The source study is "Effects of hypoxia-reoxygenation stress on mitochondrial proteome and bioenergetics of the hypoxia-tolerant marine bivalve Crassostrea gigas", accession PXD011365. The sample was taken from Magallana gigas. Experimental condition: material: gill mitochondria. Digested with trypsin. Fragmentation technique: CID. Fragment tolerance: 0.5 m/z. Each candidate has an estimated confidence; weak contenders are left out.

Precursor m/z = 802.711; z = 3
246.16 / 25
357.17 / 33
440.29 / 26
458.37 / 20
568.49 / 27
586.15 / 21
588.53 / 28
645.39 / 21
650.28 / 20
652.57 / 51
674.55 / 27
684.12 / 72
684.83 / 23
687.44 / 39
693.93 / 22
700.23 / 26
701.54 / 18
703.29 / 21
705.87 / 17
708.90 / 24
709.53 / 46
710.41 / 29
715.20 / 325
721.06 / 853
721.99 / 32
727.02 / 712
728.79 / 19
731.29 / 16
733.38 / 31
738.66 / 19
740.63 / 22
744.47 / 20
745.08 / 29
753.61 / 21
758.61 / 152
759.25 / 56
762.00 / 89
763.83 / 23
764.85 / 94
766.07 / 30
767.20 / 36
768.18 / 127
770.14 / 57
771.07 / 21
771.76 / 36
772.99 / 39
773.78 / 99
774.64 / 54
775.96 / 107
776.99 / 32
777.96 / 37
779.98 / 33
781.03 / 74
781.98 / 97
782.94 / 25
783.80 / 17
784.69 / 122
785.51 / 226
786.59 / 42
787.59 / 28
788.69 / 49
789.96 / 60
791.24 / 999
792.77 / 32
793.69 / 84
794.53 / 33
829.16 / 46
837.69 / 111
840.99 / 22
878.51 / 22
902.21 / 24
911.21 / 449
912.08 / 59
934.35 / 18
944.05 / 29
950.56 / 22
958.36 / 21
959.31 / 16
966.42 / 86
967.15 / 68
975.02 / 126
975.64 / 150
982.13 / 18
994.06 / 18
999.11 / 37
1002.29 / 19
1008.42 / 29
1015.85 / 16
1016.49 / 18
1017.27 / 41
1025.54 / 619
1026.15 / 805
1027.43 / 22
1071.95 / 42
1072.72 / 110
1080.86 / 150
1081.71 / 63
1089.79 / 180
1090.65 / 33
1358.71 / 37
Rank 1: DLQTQM[Oxidation]QELQEDLDAEKEAR
Confidence in the match: 99%
Also possible: -
Formula: C97H160N28O41S
Intensity explained: 34%
Protein: Myosin heavy chain, non-muscle (CGI_10008717, K1QXX7)
Residues: 879-898
Fragment ions: 246.16 (y(2)) | 440.29 (b(4)-H2O) | 586.15 (b(5)) | 588.53 (y(10)++) | 703.29 (y(6)) | 708.90 (y(12)++) | 715.20 (b(6)-H2O) | 727.02 (y(18)+++) | 733.38 (b(6)) | 758.61 (y(19)-H2O+++) | 773.78 (y(13)++) | 837.69 (y(14)++) | 911.21 (y(15)++) | 966.42 (y(16)-NH3++ or y(16)-H2O++) | 975.02 (y(16)++) | 1025.54 (y(17)++) | 1080.86 (b(18)++ or y(18)-H2O++) | 1089.79 (y(18)++)